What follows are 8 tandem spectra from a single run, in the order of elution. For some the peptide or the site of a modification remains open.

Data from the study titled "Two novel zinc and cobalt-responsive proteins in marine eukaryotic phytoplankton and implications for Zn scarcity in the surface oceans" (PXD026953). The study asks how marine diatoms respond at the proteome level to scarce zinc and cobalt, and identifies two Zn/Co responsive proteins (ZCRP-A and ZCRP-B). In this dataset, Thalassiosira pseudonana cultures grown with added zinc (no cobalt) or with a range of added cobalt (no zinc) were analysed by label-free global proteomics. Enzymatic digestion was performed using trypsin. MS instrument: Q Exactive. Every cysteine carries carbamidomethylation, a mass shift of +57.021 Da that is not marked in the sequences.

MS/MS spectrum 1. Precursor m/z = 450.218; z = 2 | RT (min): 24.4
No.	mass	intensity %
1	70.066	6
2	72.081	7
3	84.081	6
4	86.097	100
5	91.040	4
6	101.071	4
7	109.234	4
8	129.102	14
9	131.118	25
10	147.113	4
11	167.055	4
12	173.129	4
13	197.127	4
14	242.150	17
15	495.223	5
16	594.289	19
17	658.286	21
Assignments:
ion	m/z
imm(L/I)	86.097
y6	658.286
y6-64	594.289
b2	242.150
y1-18	129.102
imm(K-17)	84.081
y5	495.223
imm(Q)	101.071
y1	147.113
ID: IQYGGSM[+15.9949]K
Est. probability: 0.90
Elemental formula: C38H62N10O13S | Calculated monoisotopic mass: 898.4219 Da | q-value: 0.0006

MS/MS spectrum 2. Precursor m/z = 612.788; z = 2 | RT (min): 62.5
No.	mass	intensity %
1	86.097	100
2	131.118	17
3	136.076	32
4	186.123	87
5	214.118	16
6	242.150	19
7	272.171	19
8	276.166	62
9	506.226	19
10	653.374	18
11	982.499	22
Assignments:
ion	m/z
a2	186.123
y2	276.166
imm(Y)	136.076
y9^2	506.226
b2	214.118
ID: NVPGM[+15.9949]YGVDTR
Est. probability: 0.60

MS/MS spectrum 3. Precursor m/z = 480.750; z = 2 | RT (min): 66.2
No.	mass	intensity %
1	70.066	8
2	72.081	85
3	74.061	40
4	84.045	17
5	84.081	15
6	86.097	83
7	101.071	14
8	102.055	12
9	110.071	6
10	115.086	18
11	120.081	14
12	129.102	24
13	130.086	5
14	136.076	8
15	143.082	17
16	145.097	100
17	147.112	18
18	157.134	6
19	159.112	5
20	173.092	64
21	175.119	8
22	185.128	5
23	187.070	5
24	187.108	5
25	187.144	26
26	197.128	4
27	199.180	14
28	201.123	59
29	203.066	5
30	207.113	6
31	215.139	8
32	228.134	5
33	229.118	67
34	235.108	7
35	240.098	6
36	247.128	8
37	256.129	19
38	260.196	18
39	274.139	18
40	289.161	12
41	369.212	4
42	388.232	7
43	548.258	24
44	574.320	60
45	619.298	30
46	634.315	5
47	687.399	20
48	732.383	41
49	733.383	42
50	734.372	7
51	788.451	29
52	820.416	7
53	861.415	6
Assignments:
ion	m/z
imm(V)	72.081
imm(L/I)	86.097
b2	229.118
a2	201.123
y7	732.383
y6	619.298
y5	548.258
imm(E-18)	84.045
y3	289.161
imm(E)	102.055
y1	175.119
y4	388.232
y8	861.415
ID: VELACVGGR
Est. probability: 0.99
Elemental formula: C39H69N13O13S | Calculated monoisotopic mass: 959.4859 Da | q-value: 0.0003
Looks chimeric with: TATLGAGELK, 2+, precursor 480.77. Ions: y1 147.112, b2 173.092, y2 260.196, b3 274.139, y6 574.320, y7 687.399, y8 788.451

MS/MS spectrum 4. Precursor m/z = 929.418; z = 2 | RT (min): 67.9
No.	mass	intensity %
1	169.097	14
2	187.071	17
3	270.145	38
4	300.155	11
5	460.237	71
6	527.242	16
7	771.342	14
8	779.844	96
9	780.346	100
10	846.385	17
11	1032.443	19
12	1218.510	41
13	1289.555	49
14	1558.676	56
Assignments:
ion	m/z
y16^2 isotope	780.346
y16^2	779.844
y4	460.237
y16	1558.676
y13	1289.555
y12	1218.510
internal PAT	270.145
y10	1032.443
b2	187.071
y8	846.385
internal PATAAD	527.242
internal PA	169.097
y7-18	771.342
b3	300.155
ID: DAIPATAADGEGEAEPTDK
Est. probability: 0.90
Elemental formula: C76H120N20O34 | Calculated monoisotopic mass: 1856.8276 Da | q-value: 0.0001

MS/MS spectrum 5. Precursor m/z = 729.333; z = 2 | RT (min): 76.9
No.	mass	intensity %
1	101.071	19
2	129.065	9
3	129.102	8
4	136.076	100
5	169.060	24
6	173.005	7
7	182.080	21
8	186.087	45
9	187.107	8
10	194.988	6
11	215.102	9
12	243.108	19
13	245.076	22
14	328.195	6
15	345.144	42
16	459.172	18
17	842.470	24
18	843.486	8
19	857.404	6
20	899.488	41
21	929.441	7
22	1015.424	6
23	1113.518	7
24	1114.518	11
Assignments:
ion	m/z
imm(Y)	136.076
b2	186.087
y2	345.144
b2-17	169.060
y1	182.080
imm(Q)	101.071
b3	243.108
b10	1113.518
b8	857.404
ID: GQGLDKEEQQYY
Est. probability: 0.90
Elemental formula: C63H92N16O24 | Calculated monoisotopic mass: 1456.6470 Da | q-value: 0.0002

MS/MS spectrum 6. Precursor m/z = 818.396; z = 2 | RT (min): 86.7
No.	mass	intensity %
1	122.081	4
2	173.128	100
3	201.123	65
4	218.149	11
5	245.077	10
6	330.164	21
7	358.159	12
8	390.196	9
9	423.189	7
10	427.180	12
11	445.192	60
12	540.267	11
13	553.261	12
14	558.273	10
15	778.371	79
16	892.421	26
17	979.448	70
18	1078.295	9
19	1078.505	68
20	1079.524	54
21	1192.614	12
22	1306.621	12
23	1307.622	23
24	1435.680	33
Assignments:
ion	m/z
a2	173.128
y7	778.371
y9	979.448
y10	1078.505
b2	201.123
b4	445.192
y13	1435.680
y8	892.421
b3	330.164
y5	553.261
internal EDI	358.159
b4-18	427.180
y12	1306.621
b5-18	540.267
y2	218.149
b5	558.273
internal ED	245.077
y4	390.196
ID: TVEDIVSNPQYGDAK
Est. probability: 0.99
Elemental formula: C70H110N18O27 | Calculated monoisotopic mass: 1634.7788 Da | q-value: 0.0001

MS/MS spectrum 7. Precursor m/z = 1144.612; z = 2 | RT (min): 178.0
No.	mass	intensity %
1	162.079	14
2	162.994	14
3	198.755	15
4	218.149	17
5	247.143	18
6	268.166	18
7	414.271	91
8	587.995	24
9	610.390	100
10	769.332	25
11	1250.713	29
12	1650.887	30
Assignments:
ion	m/z
y6	610.390
y4	414.271
y16	1650.887
y12	1250.713
b2	247.143
internal PVA	268.166
y2	218.149
ID: FVYDITGQNPTLSEIPVPVAK
Est. probability: 0.90
Elemental formula: C106H166N24O32 | Calculated monoisotopic mass: 2287.2100 Da | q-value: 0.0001

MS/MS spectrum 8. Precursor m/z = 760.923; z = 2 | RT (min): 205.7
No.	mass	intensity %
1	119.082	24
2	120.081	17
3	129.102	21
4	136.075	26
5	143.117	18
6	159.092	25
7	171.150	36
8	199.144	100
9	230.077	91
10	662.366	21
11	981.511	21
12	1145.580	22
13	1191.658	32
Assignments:
ion	m/z
b2	199.144
a2	171.150
y10	1191.658
imm(Y)	136.075
y8	981.511
y1-18	129.102
ID: VVMPLETLLTNYK
Est. probability: 0.90
Elemental formula: C70H117N15O20S | Calculated monoisotopic mass: 1519.8320 Da | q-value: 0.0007